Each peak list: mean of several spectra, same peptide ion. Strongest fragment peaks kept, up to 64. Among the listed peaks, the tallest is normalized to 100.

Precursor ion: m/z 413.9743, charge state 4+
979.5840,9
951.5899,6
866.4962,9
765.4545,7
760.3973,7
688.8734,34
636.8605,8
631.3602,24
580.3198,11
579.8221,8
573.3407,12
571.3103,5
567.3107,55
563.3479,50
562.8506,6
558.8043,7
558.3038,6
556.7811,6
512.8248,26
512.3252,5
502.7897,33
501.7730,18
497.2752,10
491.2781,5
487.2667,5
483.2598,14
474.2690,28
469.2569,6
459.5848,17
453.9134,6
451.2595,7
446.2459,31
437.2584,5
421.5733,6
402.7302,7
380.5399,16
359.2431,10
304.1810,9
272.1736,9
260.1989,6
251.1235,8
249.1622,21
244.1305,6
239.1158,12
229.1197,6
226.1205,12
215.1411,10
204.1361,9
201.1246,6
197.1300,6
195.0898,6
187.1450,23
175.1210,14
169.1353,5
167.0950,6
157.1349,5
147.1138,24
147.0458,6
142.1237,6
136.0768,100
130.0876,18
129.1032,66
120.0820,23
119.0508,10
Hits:
- YIDKELSNRYVPR [secure, 99%]
Mods: none; Chemical formula: C74H117N21O22; Calculated mass: 1651.8682 Da; Matched intensity: 38%
Fragment annotation: 175.1210 is y1, 272.1736 is y2, 402.7302 is y6(2+), 446.2459 is y7(2+), 502.7897 is y8(2+), 567.3107 is y9(2+), 631.3602 is y10(2+), 688.8734 is y11(2+), 459.5848 is y11(3+), 497.2752 is y12(3+), 558.3038 is y9-18(2+), 249.1622 is a2, 136.0768 is imm(Y), 558.8043 is y9-18(2+)+i

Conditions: Organism: Escherichia coli. Fragmentation | HCD.